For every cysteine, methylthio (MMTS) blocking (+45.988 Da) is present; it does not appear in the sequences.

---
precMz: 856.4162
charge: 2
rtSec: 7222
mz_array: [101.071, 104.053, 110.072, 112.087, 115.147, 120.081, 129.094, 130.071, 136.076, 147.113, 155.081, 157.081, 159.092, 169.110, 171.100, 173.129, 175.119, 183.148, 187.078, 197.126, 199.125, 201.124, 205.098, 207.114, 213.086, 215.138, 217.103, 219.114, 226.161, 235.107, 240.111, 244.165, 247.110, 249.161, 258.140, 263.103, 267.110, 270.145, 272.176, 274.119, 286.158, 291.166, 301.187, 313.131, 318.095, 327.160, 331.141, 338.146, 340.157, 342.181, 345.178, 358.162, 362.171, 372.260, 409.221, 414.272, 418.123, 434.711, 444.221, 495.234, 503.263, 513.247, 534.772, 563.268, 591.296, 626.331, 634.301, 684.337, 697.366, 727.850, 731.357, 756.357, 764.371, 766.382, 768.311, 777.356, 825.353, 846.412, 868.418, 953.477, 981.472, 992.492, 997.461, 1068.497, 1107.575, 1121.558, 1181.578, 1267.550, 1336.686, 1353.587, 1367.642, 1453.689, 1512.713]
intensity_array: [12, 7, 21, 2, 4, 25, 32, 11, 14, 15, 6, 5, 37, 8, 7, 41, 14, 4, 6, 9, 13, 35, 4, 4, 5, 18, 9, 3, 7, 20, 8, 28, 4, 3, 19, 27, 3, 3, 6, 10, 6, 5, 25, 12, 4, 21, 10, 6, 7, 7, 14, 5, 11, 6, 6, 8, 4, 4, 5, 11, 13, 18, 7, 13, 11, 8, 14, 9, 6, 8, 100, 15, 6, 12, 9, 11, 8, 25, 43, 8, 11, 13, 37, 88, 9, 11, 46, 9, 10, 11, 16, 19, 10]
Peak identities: y1+ +K 147.113, y2+ +P 244.165, y3+ +G 301.187, y4+ +L 414.272, y5+ +C 563.268, y6+ +A 634.301, y7+ +P 731.357, y8+ +H 868.418, y8++ 434.711, y9+ +E 997.461, y10+ +A 1068.497, y11+ +L 1181.578, y11++ 591.296, y12+ +W 1367.642, y12++ 684.337, y13++ +S 727.850, y14++ +G 756.357, b2+ +SL 201.124, b4+ +GS 345.178, b9+ 981.472, b5-H2O+ 513.247, b6-H2O+ 626.331, b7-H2O+ 697.366, a2+ 173.129, int GP 155.081, int EH 267.110, int SW 274.119, int GSW-H2O 313.131, int PAC 318.095, int GSW 331.141, int AEH 338.146, int LGSW 444.221, immonium H 110.072, immonium W 159.092
Best candidate: SLGSWLAEHPACLGPK (prob. 99%)
Calculated monoisotopic mass: 1710.8222 Da
Error: -2.5 ppm
Explained intensity: 55%
Cleavages seen: 14 of 15
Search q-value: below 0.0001
Source protein: Mannose-6-phosphate isomerase (MPI, A0A1D5Q008)
Observed mass: 1710.818 Da

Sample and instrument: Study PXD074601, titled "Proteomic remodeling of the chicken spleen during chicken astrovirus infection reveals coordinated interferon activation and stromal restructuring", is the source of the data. This one is from Gallus gallus. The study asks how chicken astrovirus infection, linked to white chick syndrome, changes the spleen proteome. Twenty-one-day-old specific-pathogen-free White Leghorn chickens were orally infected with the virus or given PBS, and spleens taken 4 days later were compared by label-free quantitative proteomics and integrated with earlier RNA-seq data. Recorded for this sample: strain: specific-pathogen-free White Leghorn; material: spleen; time: 4 days post-infection. Proteins were cut into peptides with trypsin. Spectra from Q Exactive.